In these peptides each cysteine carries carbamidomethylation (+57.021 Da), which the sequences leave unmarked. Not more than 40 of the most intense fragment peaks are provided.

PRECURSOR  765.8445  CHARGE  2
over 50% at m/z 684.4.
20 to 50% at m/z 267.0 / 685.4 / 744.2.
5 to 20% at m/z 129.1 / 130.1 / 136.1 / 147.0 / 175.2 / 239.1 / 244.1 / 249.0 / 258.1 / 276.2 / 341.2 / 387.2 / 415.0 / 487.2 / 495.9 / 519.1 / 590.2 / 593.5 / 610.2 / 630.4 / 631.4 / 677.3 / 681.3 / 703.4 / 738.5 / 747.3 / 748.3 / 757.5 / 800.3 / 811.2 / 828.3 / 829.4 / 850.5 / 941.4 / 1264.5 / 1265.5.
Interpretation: HENDNAFLANEEK (firm)
Elemental formula: C64H95N19O25; Monoisotopic mass: 1529.6746 Da; Bond coverage: 9 of 12; Taxon: Homo sapiens
Interpreted peaks:
147.0,y1
276.2,y2
519.1,y4
590.2,y5
703.4,y6
850.5,y7
1264.5,y11
267.0,b2
495.9,b4
610.2,b5
681.3,b6
341.2,b6^2
828.3,b7
941.4,b8
129.1,y1-18
258.1,y2-18
387.2,y3-18
249.0,b2-18
811.2,b7-17
239.1,a2
800.3,a7
829.4,b7 isotope
1265.5,y11 isotope

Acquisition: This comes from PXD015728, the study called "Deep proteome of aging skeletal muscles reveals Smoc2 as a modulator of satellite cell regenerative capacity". Taxon: Homo sapiens. Proteins were subjected to digestion with trypsin. Instrument: Orbitrap Fusion Lumos. Low-resolution MS/MS; allow 0.5 m/z on fragment masses.